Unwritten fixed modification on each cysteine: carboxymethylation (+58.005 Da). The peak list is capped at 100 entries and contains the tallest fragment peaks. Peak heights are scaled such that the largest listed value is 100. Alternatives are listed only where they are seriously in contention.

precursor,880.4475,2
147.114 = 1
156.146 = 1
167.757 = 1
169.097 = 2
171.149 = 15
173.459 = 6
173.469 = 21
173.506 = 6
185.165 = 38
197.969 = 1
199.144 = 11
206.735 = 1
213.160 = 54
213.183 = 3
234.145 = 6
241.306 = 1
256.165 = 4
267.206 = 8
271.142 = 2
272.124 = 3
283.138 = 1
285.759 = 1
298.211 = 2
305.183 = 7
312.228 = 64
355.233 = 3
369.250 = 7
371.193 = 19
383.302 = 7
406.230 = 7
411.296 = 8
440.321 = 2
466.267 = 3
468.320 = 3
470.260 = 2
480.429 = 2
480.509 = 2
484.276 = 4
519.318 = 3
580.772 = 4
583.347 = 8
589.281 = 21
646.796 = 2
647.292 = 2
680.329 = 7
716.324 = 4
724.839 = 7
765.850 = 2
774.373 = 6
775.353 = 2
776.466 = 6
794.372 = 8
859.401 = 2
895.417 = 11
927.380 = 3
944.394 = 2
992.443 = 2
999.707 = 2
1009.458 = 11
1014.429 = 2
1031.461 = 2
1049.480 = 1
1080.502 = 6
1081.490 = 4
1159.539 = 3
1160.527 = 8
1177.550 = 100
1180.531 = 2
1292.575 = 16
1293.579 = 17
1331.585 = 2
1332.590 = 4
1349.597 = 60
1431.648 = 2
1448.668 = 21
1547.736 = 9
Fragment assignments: 147.114 (y1 +K) | 234.145 (y2 +S) | 305.183 (y3 +A) | 406.230 (y4 +T) | 519.318 (y5 +L) | 680.329 (y6 +C) | 794.372 (y7 +N) | 895.417 (y8 +T) | 1009.458 (y9 +N) | 1080.502 (y10 +A) | 1177.550 (y11 +P) | 589.281 (y11^2) | 1292.575 (y12 +N[Deamidated]) | 646.796 (y12^2) | 1349.597 (y13 +G) | 1448.668 (y14 +V) | 724.839 (y14^2) | 1547.736 (y15 +V) | 774.373 (y15^2) | 213.160 (b2 +VI) | 312.228 (b3 +V) | 411.296 (b4 +V) | 468.320 (b5 +G) | 583.347 (b6 +N[Deamidated]) | 992.443 (y9-NH3) | 1159.539 (y11-H2O) | 1160.527 (y11-NH3) | 580.772 (y11-NH3^2) | 1331.585 (y13-H2O) | 1332.590 (y13-NH3) | 1431.648 (y14-NH3) | 716.324 (y14-NH3^2) | 765.850 (y15-NH3^2) | 185.165 (a2) | 383.302 (a4) | 440.321 (a5) | 169.097 (internal PA) | 171.149 (internal VV-CO) | 199.144 (internal VV) | 256.165 (internal VVG) | 272.124 (internal VGN[Deamidated]) | 283.138 (internal PAN) | 369.250 (internal IVVG) | 371.193 (internal VVGN[Deamidated]) | 647.292 (y12^2 isotope) | 1293.579 (y12 isotope)
ID: VIVVGN[Deamidated]PANTNCLTASK - confident
Modifications: deamidation on N6; Precursor mass error: -1.0 ppm; Matched intensity: 86%; Backbone bonds with an ion: 15 of 16; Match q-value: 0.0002; Observed mass: 1758.880 Da

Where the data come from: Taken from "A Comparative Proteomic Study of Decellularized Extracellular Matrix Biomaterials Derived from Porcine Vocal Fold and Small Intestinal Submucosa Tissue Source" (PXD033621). The sample was prepared from Sus scrofa. The study compares the proteomes of decellularized extracellular matrix (dECM) biomaterials from two porcine tissue sources. Native vocal fold tissue, vocal fold dECM, and a commercial small intestinal submucosa dECM were each analysed in six runs. Peptides were generated by digestion with trypsin. Instrument | Orbitrap Fusion.